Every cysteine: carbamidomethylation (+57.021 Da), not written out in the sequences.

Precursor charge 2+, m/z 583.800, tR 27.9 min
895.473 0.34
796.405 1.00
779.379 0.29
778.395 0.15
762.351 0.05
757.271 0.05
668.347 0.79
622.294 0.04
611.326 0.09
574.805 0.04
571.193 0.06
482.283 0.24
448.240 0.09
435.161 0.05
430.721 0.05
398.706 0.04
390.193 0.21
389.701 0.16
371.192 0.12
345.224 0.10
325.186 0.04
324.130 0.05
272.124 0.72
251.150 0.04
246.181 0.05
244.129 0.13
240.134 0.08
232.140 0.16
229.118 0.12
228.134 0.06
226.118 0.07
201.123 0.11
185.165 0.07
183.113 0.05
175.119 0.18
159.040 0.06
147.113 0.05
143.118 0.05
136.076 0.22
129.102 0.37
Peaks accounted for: y1 +R at 175.119; y2 +G at 232.140; y3 +L at 345.224; y4 +H at 482.283; y5 +E at 611.326; y6 +G at 668.347; y7 +Q at 796.405; y7^2 at 398.706; y8 +V at 895.473; y8^2 at 448.240; b1 +(carb)-D at 159.040; b2 +L at 272.124; b3 +V at 371.192; y7-H2O at 778.395; y7-NH3 at 779.379; y7-H2O^2 at 389.701; y7-NH3^2 at 390.193; a2 at 244.129; int. VQ at 228.134; int. HL at 251.150; int. GEH at 324.130
Rank 1: (carb)-DLVQGEHLGR (confidence 99%)
PTMs: carbamylation on the N-terminus; Formula: C48H79N17O17; Intensity explained: 75%; From protein: Tyrosine-protein kinase JAK1 (JAK1, P23458); Location: 582-591; Order not shown by the fragments: none

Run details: organism=Homo sapiens. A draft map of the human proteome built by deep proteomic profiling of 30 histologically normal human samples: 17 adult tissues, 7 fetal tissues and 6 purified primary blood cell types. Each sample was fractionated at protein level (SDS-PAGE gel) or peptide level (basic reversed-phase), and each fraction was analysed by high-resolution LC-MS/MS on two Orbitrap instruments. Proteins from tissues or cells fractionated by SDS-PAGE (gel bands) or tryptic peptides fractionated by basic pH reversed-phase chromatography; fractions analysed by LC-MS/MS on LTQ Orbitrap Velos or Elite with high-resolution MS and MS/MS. Sample details: clinical group: histologically normal; time: adult; material: natural killer cells; extract: basic reversed-phase peptide fractionation; method: basic reversed-phase fractionation, LTQ Orbitrap Elite; fraction: 17. Proteolysis: trypsin. These are HCD spectra.